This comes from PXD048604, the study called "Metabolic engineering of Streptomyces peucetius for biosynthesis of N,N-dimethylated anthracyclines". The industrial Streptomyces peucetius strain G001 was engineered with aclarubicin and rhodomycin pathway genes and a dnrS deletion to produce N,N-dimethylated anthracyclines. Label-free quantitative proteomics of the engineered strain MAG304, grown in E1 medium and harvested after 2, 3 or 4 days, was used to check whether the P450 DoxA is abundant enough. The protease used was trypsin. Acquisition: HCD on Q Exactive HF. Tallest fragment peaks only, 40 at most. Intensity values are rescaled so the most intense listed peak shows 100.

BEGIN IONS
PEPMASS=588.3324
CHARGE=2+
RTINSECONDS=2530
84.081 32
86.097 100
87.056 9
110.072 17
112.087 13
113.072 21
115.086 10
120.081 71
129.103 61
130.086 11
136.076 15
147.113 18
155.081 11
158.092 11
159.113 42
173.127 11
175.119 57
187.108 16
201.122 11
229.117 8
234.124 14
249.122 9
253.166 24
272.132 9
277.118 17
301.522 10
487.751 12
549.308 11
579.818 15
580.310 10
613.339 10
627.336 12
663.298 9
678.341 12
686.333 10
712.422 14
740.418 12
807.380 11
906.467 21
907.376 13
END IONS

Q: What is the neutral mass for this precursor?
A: The expression (m/z − 1.00728) × 2 evaluates to 1174.650 Da.

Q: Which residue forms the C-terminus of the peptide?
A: Arginine, symbol R.

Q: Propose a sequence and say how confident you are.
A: IRVEELFNR
Match probability: 0.99

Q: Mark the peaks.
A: 175.119 y1 | 549.308 y4 | 678.341 y5 | 807.380 y6 | 906.467 y7 | 627.336 b5 | 740.418 b6 | 158.092 y1-NH3 | 272.132 y2-NH3 | 253.166 b2-NH3 | 712.422 a6 | 579.818 precursor-NH3++ | 201.122 int(VE-CO) | 229.117 int(VE) | 86.097 imm L/I | 87.056 imm N | 112.087 imm R-NH3 | 120.081 imm F

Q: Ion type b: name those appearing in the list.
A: b5 and b6.

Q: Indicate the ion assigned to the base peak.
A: The ion at m/z 86.097 is imm L/I, corresponding to the immonium ion of leucine or isoleucine.